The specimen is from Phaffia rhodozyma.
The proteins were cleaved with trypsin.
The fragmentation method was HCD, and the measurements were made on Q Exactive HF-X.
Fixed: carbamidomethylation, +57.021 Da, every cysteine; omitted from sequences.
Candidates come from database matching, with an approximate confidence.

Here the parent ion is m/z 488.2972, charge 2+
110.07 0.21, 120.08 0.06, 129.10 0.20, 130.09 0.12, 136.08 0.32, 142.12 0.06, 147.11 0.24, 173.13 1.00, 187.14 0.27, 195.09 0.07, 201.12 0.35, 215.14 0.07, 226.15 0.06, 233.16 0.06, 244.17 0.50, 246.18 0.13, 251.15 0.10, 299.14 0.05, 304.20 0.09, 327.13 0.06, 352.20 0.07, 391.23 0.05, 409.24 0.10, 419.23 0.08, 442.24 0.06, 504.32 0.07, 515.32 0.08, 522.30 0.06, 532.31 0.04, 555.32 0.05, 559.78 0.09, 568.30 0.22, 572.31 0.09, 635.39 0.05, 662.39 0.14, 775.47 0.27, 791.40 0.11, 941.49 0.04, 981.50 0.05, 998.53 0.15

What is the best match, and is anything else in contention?
  TVLFTGIPK (prob. 0.99)

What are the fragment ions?
120.08: F immonium; 129.10: y1-H2O; 130.09: y1-NH3; 147.11: y1; 173.13: a2; 201.12: b2; 226.15: y2-H2O; 244.17: y2; 419.23: int. LFTG; 515.32: y5; 662.39: y6; 775.47: y7
Apparently also in the isolation window: LTLHGLQQYYVK [z=3] - 215.14: b2; 246.18: y2; 409.24: y3; 522.30: b5; 572.31: y4; 635.39: b6; 998.53: y8